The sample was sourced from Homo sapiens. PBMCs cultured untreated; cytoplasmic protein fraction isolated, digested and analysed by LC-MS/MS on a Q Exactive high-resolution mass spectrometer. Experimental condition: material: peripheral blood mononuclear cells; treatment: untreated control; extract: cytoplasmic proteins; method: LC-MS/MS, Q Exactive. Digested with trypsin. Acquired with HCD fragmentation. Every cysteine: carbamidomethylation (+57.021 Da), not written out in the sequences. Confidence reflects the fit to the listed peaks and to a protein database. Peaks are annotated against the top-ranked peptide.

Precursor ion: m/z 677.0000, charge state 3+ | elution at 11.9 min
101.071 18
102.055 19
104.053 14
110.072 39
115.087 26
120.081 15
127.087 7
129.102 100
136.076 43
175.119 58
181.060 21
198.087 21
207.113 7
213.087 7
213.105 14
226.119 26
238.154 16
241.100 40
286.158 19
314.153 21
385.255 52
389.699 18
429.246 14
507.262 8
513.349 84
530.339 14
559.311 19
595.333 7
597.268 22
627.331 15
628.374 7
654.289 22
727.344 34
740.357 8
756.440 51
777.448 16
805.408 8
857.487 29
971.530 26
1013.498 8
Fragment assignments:
| m/z | ion |
|---|---|
| 513.349 | y(4)+ |
| 175.119 | y(1)+ |
| 385.255 | y(3)+ |
| 756.440 | y(7)+ |
| 857.487 | y(8)+ |
| 971.530 | y(9)+ |
| 101.071 | imm(Q) |
| 627.331 | y(12)++ |
| 104.053 | imm(M) |
| 429.246 | y(8)++ |
| 740.357 | y(14)-NH3++ |
| 805.408 | y(15)++ |
| 628.374 | y(5)+ |
Proposed sequence: (+42.01)-M(+15.99)VMIQDGPQNTGADKPLR, possible, 55%; alternatively (+42.01)-MVM(+15.99)IQDGPQNTGADKPLR, possible, 45%